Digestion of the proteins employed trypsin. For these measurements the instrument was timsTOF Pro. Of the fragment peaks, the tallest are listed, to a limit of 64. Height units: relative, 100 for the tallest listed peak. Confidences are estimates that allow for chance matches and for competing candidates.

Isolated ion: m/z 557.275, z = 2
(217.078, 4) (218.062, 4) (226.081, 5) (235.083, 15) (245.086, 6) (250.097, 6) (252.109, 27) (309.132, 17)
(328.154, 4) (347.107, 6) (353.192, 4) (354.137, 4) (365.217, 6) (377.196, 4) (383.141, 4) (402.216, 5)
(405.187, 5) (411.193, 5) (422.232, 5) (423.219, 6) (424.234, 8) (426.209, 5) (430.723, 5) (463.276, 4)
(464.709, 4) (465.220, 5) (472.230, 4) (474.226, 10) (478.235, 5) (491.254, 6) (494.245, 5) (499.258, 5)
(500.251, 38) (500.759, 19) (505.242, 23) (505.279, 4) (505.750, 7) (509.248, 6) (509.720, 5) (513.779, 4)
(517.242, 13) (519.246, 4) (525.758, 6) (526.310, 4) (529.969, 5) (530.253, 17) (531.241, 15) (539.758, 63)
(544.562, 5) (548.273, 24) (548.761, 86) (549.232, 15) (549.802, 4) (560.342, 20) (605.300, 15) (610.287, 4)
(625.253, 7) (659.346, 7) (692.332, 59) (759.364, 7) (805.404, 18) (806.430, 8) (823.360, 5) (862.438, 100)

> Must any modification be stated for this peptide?
No, none.

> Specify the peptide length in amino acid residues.
The peptide is 11 residues long.

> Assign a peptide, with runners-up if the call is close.
1. NHGISGGNTTR	0.99

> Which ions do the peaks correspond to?
491.254 = y4+, 548.273 = y5+ +G, 605.300 = y6+ +G, 692.332 = y7+ +S, 805.404 = y8+ +I, 862.438 = y9+ +G, 500.251 = y10++ +H, 252.109 = b2+ +NH, 309.132 = b3+ +G, 509.248 = b5+ +IS, 474.226 = y4-NH3+, 235.083 = b2-NH3+, 405.187 = b4-NH3+, 549.232 = b6-NH3+, 548.761 = prec-NH3++

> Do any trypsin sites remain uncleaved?
No, none.

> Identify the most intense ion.
The ion at m/z 862.438 is y9+, corresponding to the last 9 residues (GISGGNTTR), charge 1+.

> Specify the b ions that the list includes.
b2, b3 and b5.

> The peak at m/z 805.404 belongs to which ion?
Ion y8+ is the peak at m/z 805.404: the last 8 residues (ISGGNTTR), charge 1+.